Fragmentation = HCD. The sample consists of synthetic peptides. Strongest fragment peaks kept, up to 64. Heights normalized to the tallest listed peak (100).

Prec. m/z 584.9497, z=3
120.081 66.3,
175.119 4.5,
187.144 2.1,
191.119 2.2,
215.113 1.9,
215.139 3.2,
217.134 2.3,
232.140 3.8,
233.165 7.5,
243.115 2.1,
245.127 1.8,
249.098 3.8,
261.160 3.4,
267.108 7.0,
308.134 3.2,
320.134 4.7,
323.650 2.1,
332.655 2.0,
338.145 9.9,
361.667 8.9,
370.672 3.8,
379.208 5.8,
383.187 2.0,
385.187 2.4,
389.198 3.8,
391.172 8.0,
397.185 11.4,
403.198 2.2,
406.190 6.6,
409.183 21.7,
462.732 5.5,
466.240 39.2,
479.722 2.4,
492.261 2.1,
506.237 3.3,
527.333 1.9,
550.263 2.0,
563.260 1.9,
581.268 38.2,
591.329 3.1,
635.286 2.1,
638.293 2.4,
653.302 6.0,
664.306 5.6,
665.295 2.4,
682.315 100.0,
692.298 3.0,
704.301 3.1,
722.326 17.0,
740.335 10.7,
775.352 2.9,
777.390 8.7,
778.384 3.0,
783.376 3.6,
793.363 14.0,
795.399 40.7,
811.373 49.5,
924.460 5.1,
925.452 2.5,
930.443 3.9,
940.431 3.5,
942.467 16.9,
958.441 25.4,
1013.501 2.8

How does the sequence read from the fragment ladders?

The precursor sits at m/z 584.9497 with charge 3+, so the neutral mass is 1751.827 Da.

The y series goes from the C-terminus, and its starting value is water plus a proton (19.018):
y1 175.119: +156.101 = R
y2 232.140: +57.021 = G
y3 379.208: +147.068 = F
y4 466.240: +87.032 = S
y5 581.268: +115.028 = D
y6 682.315: +101.047 = T
y7 795.399: +113.084 = L/I
y8 942.467: +147.068 = F
y9 1013.501: +71.034 = A
Last y -> MH+ (whole peptide): 739.33 = a stretch that the mass alone does not identify

From a start of one proton (1.007), the b ions read from the N-terminal end:
b2 267.108: +266.101 = a gap that may be E + H (this step gives no order)
b3 338.145: +71.037 = A
b4 409.183: +71.038 = A
b5 506.237: +97.054 = P
b6 653.302: +147.065 = F
b7 740.335: +87.033 = S
b8 811.373: +71.038 = A
b9 958.441: +147.068 = F

Sequence with mass gaps: {266.101}AAPFSAFLTDSFGR. Any L could be I.

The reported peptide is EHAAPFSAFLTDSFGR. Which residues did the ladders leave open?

EH weighs 266.102, for the gap of 266.101.
Calculated mass 1751.827 Da; observed 1751.827 Da.

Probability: 99%
Annotated peaks: F immonium 120.08; y1 175.12; internal LT-CO 187.14; y2-NH3 215.11; internal LT 215.14; internal PF-CO 217.13; y2 232.14; internal FL-CO 233.17; internal PF 245.13; b2-H2O 249.10; internal FL 261.16; b2 267.11; b3-H2O 320.13; y6-H2O^2 332.66; b3 338.15; b7-H2O^2 361.67; b7^2 370.67; y3 379.21; y7-H2O^2 389.20; b4-H2O 391.17; b8-H2O^2 397.19; internal APFS 403.20; b8^2 406.19; b4 409.18; y8-H2O^2 462.73; y4 466.24; b9^2 479.72; b5 506.24; internal PFSAF 550.26; y5-H2O 563.26; y5 581.27; b6 653.30; y6-H2O 664.31; y6-NH3 665.30; y6 682.32; b7-H2O 722.33; b7 740.34; y7-H2O 777.39; a8 783.38; b8-H2O 793.36; y7 795.40; b8 811.37; y8-H2O 924.46; a9 930.44; b9-H2O 940.43; y8 942.47; b9 958.44; y9 1013.50